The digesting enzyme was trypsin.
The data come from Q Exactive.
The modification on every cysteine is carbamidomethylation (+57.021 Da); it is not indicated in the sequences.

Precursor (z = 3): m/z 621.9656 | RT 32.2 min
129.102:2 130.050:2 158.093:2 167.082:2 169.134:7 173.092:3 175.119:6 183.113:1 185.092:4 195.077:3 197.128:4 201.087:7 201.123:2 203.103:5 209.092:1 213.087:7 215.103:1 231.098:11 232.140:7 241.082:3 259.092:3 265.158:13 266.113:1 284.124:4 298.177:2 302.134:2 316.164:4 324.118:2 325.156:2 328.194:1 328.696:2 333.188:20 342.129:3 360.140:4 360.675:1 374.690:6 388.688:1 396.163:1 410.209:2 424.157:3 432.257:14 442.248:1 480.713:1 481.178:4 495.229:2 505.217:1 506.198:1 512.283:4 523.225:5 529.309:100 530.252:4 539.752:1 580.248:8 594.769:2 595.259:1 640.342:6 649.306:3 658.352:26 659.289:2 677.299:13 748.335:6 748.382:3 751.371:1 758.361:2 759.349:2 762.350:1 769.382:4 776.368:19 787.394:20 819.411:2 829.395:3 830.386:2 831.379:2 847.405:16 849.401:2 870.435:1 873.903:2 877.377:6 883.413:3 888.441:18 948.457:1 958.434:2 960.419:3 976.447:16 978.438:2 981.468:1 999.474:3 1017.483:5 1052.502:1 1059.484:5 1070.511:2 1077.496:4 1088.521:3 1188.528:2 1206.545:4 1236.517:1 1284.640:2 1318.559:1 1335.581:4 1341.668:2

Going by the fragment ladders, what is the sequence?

The neutral mass of the precursor (m/z 621.9656, 3+) is 1862.875 Da.

y ladder, starting at 19.018 for water plus a proton, read from the C-terminus:
y1 175.119: +156.101 = R
y2 232.140: +57.021 = G
y3 333.188: +101.048 = T
y4 432.257: +99.069 = V
y5 529.309: +97.052 = P
y6 658.352: +129.043 = E
y7 787.394: +129.042 = E
y8 888.441: +101.047 = T
y9 1017.483: +129.042 = E
y10 1088.521: +71.038 = A
y12 1284.640: +196.119 = a mass that would fit P + V
y13 1341.668: +57.028 = G
MH+ - last y ion: 522.21 = a stretch that the mass alone does not identify

b series, N-terminal end first, starting from the mass of a proton (1.007):
b2 215.103: +214.096 = a mass that would fit D + V
b? 523.225: +308.122 = a stretch that the mass alone does not identify
b? 580.248: +57.023 = G
b? 677.299: +97.051 = P
b? 776.368: +99.069 = V
b? 847.405: +71.037 = A
b? 976.447: +129.042 = E
b? 1077.496: +101.049 = T
b? 1206.545: +129.049 = E
b? 1335.581: +129.036 = E

Together the steps give [gap 214.096][gap 308.122]GPVAETEEPVTGR, with each open stretch written as its mass.

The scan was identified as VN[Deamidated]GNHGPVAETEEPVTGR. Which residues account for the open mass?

The gap of 214.096 is VN[Deamidated], calculated 214.095.
The gap of 308.122 is GNH, calculated 308.123.
Whole peptide: calculated 1862.876 Da, measured 1862.875.

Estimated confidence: 95%
Fragment matches: 175.119 (y(1)) | 232.140 (y(2)) | 333.188 (y(3)) | 432.257 (y(4)) | 529.309 (y(5)) | 265.158 (y(5)++) | 658.352 (y(6)) | 787.394 (y(7)) | 888.441 (y(8)) | 1017.483 (y(9)) | 1088.521 (y(10)) | 1284.640 (y(12)) | 1341.668 (y(13)) | 215.103 (b(2)) | 523.225 (b(5)) | 580.248 (b(6)) | 677.299 (b(7)) | 776.368 (b(8)) | 388.688 (b(8)++) | 847.405 (b(9)) | 976.447 (b(10)) | 1077.496 (b(11)) | 1206.545 (b(12)) | 1335.581 (b(13)) | 158.093 (y(1)-NH3) | 316.164 (y(3)-NH3) | 512.283 (y(5)-NH3) | 640.342 (y(6)-H2O) | 769.382 (y(7)-H2O) | 870.435 (y(8)-H2O) | 999.474 (y(9)-H2O) | 1070.511 (y(10)-H2O) | 873.903 (y(17)-H2O++) | 505.217 (b(5)-H2O) | 506.198 (b(5)-NH3) | 659.289 (b(7)-H2O) | 758.361 (b(8)-H2O) | 759.349 (b(8)-NH3) | 829.395 (b(9)-H2O) | 830.386 (b(9)-NH3) | 958.434 (b(10)-H2O) | 1059.484 (b(11)-H2O) | 530.252 (b(11)-H2O++) | 1188.528 (b(12)-H2O) | 594.769 (b(12)-H2O++) | 595.259 (b(12)-NH3++) | 1318.559 (b(13)-NH3) | 495.229 (a(5)) | 649.306 (a(7)) | 819.411 (a(9)) | 948.457 (a(10)) | 169.134 (internal PV-CO) | 173.092 (internal AE-CO) | 183.113 (internal VT-H2O) | 197.128 (internal PV) | 201.087 (internal AE) | 201.123 (internal VT) | 203.103 (internal ET-CO) | 213.087 (internal ET-H2O) | 231.098 (internal ET) | 241.082 (internal EE-H2O) | 259.092 (internal EE) | 284.124 (internal AET-H2O) | 298.177 (internal PVT) | 302.134 (internal AET) | 342.129 (internal ETE-H2O) | 360.140 (internal ETE) | 424.157 (internal N[Deamidated]GNH)